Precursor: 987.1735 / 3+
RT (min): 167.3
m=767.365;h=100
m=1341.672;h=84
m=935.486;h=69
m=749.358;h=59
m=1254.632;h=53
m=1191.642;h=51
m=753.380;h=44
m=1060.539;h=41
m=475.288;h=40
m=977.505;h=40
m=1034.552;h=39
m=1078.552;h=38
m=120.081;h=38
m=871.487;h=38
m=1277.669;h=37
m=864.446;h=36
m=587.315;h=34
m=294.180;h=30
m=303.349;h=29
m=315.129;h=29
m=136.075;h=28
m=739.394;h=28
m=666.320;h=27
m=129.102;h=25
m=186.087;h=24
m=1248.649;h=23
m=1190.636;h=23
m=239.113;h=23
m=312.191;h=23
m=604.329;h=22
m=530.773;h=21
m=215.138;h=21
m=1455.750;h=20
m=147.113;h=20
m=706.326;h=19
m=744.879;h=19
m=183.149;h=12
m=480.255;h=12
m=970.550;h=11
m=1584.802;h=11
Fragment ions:
147.113  y1
475.288  y4
604.329  y5
864.446  y7
935.486  y8
1034.552  y9
1254.632  y11
1341.672  y12
239.113  b2
480.255  b4
666.320  b6
767.365  b7
977.505  b9
1078.552  b10
1191.642  b11
1248.649  b12
753.380  b14^2
129.102  y1-H2O
871.487  y8-CH4SO
970.550  y9-CH4SO
1190.636  y11-CH4SO
1277.669  y12-CH4SO
749.358  b7-H2O
1060.539  b10-H2O
530.773  b10-H2O^2
587.315  b11-H2O^2
186.087  int. GQ
215.138  int. LT
294.180  int. TPL-H2O
312.191  int. TPL
315.129  int. QDA
136.075  Y immonium
Peptide call: THLQDATPLTLGQELSGYVAM[Oxidation]LETNLK
How sure: 50%
Other candidates: THLQDATPLTLGQEISGYVAM[Oxidation]LETNLK, probability 50%
Mass alone cannot separate the I and L versions.
Observed mass: 2958.499 Da

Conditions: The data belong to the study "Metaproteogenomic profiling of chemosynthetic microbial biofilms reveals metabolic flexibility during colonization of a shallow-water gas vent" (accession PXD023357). The sample: organism: microbial mat metagenome (Epsilon- and Gammaproteobacteria); material: filamentous microbial biofilm; setting: shallow-water marine gas vent, about 3 m depth; extract: total protein, Laemmli buffer and urea, in-gel trypsin digest; method: label-free nanoLC-MS/MS, C18, Q Exactive HF, data-dependent acquisition. Protease: trypsin.